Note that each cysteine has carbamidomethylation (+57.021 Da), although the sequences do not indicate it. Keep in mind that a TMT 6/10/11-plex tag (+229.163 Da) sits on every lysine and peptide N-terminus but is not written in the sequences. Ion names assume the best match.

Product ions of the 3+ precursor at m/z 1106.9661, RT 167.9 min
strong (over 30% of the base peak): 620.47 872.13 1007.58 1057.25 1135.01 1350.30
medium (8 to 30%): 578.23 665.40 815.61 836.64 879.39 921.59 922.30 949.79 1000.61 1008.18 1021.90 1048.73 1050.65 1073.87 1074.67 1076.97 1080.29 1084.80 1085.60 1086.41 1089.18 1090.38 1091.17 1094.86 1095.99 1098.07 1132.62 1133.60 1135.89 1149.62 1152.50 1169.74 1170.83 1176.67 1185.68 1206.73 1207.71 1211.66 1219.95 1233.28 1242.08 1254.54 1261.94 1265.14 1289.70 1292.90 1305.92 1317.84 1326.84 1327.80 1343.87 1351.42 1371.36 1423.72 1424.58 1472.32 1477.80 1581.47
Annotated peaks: 620.47: y3 +PFK, 1050.65: y7, 1149.62: y8 +V, 1206.73: y9 +G, 1305.92: y10 +V, 1477.80: y12 +GD, 815.61: b10 2+, 872.13: b11 2+ +L, 921.59: b12 2+ +V, 1007.58: b14 2+ +GD, 1057.25: b15 2+ +V, 1085.60: b16 2+ +G, 1135.01: b17 2+ +V, 1185.68: b18 2+ +T, 1292.90: b20 2+ +IT, 1350.30: b21 2+ +D, 1472.32: b23 2+ +PF, 836.64: y5 or y14-H2O 2+, 1207.71: y9 isotope
Call: CIIVEEGKEILVGDVGVTITDPFK
Conf.: 0.99
Theoretical neutral mass: 3317.8765 Da; Error: -0.0 ppm; Share of listed intensity explained: 47%; Bond coverage: 11 of 23; Protein match: Destrin (DSTN, P60981); Measured neutral mass: 3317.876 Da

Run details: The analysed material came from Homo sapiens. Protease: trypsin. Instrument: Orbitrap Fusion Lumos; fragmentation: CID. The fragment scans are low resolution (about ±0.5 m/z).